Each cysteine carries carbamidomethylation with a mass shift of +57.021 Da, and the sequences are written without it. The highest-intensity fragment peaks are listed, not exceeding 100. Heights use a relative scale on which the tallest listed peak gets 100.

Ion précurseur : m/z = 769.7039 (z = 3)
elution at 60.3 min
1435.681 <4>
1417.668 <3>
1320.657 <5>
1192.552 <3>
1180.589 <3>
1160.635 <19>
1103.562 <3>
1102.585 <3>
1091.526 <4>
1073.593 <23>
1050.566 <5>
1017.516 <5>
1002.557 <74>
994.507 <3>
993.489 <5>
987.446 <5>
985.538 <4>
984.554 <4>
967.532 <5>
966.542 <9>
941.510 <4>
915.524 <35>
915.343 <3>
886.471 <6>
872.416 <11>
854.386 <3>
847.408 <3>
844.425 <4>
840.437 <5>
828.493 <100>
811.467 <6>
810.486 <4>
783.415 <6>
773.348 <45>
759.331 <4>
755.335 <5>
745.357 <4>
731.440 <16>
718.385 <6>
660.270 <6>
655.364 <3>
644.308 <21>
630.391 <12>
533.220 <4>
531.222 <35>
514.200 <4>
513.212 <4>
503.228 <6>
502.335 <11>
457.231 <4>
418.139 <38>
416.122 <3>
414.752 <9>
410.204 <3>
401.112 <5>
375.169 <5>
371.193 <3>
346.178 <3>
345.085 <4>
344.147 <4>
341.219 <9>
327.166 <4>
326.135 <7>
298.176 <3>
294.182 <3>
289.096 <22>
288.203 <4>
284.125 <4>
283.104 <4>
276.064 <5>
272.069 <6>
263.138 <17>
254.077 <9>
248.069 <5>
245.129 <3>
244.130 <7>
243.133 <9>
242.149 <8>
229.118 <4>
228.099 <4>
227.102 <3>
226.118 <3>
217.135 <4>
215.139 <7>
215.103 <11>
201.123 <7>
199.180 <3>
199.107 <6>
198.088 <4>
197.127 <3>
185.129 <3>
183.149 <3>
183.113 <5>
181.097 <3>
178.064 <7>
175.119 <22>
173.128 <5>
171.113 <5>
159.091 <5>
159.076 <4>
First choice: CQEILEVDCSASSPTQTLLR, 99%
Modifications: only the fixed ones; Monoisotopic mass: 2306.0882 Da; Matched intensity: 74%; Bond coverage: 17 of 19; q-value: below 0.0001
Fragment matches:
828.49	y7
1002.56	y9
773.35	b6
418.14	b3
531.22	b4
915.52	y8
1073.59	y10
289.10	b2
175.12	y1
644.31	b5
1160.64	y11
731.44	y6
630.39	y5
502.34	y4
215.10	internal-VD
872.42	b7
243.13	internal-EI
414.75	y7++
215.14	internal-TL
326.14	internal-EVD-H2O
201.12	internal-EV-CO
811.47	y7-NH3
503.23	a4
272.07	b2-NH3
199.11	internal-PT
276.06	internal-DC
171.11	internal-PT-CO
401.11	b3-NH3
987.45	b8
755.34	b6-H2O
1320.66	y12
248.07	internal-CS
229.12	internal-EV
288.20	y2
1435.68	y13
327.17	internal-PTQ
984.55	y9-H2O
810.49	y7-H2O
985.54	y9-NH3
514.20	b4-NH3
159.08	internal-SA
513.21	b4-H2O
844.43	a7
344.15	internal-EVD
745.36	a6
457.23	internal-LEVD
371.19	internal-QEI
181.10	internal-PT-H2O
197.13	internal-TL-H2O
1417.67	y13-H2O

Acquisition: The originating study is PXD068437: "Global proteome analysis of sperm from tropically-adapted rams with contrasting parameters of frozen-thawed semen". Organism: Ovis aries. Sample conditions: strain: hair sheep. Digestion was done with trypsin. Instrument = Q Exactive Plus.